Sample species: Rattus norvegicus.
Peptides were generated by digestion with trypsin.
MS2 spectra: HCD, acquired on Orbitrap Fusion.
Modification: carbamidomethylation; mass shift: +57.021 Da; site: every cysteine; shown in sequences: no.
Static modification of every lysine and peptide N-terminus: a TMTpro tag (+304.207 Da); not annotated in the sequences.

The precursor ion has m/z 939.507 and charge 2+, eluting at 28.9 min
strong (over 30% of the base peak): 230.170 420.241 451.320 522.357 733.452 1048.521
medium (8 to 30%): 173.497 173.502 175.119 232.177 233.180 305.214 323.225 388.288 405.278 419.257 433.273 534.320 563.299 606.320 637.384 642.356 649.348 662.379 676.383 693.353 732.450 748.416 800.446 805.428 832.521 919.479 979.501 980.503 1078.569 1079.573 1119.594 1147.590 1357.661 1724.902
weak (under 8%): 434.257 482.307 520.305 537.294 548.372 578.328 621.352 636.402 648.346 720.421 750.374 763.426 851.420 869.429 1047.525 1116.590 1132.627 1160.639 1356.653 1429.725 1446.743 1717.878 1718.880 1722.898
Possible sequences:
1) QTQTSEVYDAK [99%]
Formula: C69[13C]14H134N16[15N]4O28
Monoisotopic mass: 1877.0028 Da
Matched intensity: 25%
Bond coverage: 9 of 10
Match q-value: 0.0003
Precursor neutral mass: 1876.999 Da
Interpreted peaks:
m/z 451.320: y1
m/z 522.357: y2
m/z 637.384: y3
m/z 800.446: y4
m/z 433.273: b1
m/z 534.320: b2
m/z 662.379: b3
m/z 763.426: b4
m/z 979.501: b6
m/z 1078.569: b7
m/z 1356.653: b9
m/z 405.278: a1
m/z 305.214: tag ion
m/z 1079.573: b7 isotope